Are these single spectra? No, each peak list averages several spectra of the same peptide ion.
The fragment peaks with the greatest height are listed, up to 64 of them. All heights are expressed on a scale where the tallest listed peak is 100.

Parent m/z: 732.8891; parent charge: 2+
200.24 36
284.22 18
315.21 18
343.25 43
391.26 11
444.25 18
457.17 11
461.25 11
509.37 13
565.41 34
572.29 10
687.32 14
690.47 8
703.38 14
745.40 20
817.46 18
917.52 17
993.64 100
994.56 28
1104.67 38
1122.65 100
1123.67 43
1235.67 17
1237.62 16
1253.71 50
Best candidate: NPMELTDVADL(+6)LK (0.90)
PTMs: a heavy SILAC label on L11
Molecular formula: C57[13C]6H107N15O22S
Bond coverage: 4 of 12
Protein: Aspartate--tRNA ligase (aspS, P21889)
Protein's organism: Escherichia coli
Peak identities:
200.24 36 ?
284.22 18 ?
315.21 18 a3
343.25 43 b3
391.26 11 ?
444.25 18 a4
457.17 11 ?
461.25 11 ?
509.37 13 ?
565.41 34 y5
572.29 10 ?
687.32 14 ?
690.47 8 ?
703.38 14 ?
745.40 20 ?
817.46 18 ?
917.52 17 ?
993.64 100 y9
994.56 28 y9+i
1104.67 38 ?
1122.65 100 y10
1123.67 43 y10+i
1235.67 17 y11-H2O
1237.62 16 ?
1253.71 50 y11

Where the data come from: Sample species: Escherichia coli. Fragment ions were generated by HCD. The fragment scans are low resolution (about ±0.5 m/z).